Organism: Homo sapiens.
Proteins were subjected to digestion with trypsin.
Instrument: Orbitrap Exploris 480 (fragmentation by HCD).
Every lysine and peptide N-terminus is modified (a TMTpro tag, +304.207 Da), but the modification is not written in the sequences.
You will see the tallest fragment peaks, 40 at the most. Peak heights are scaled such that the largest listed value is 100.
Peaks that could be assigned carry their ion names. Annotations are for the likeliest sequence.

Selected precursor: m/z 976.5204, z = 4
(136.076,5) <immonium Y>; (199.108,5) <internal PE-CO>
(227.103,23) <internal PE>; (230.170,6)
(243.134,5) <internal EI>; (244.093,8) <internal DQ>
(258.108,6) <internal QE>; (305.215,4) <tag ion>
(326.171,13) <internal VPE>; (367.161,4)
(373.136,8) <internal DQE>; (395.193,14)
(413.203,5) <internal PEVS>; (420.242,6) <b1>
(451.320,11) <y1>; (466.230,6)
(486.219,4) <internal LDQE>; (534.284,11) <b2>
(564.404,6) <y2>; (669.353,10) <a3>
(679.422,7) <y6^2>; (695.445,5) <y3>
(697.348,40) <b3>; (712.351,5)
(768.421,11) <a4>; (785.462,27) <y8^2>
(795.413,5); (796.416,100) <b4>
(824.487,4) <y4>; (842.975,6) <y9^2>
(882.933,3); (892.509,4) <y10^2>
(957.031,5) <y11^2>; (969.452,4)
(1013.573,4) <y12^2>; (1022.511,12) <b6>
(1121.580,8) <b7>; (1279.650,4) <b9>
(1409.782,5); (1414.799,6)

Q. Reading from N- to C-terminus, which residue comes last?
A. K, that is, lysine.

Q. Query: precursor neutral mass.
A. Take the m/z, subtract 1.00728, multiply what remains by 4, and you get 3902.052 Da.

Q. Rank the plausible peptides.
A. DNYVPEVSALDQEIIEVDPDTKEMLK - 0.99

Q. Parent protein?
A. Small ribosomal subunit protein eS17 (RPS17, P08708), residues 82 to 107.

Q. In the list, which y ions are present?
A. y1, y2, y3, y4, y6, y8, y9, y10, y11 and y12.

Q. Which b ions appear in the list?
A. b1, b2, b3, b4, b6, b7 and b9.